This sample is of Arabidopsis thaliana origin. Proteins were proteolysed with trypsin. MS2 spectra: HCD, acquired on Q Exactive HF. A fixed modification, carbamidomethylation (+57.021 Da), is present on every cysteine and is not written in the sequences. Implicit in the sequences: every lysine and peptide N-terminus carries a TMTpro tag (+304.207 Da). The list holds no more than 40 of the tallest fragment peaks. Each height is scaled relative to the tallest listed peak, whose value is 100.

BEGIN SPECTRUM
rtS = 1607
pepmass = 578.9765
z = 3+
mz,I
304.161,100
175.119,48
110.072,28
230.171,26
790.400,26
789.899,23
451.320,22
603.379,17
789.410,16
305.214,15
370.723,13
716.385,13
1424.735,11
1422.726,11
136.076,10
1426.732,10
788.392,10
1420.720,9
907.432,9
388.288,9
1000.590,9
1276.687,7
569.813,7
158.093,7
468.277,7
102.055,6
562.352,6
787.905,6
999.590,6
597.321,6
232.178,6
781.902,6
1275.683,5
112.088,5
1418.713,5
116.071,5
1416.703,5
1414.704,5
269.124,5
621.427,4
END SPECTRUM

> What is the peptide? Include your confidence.
YEESKADER
P(correct): 0.99

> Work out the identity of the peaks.
102.055 E immonium, 112.088 R-NH3 immonium, 136.076 Y immonium, 158.093 y1-NH3, 175.119 y1, 304.161 y2, 305.214 tag ion, 468.277 b1, 597.321 b2, 716.385 b7++

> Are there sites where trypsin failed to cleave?
Number missed: 1, directly after K5.

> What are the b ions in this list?
b1, b2 and b7.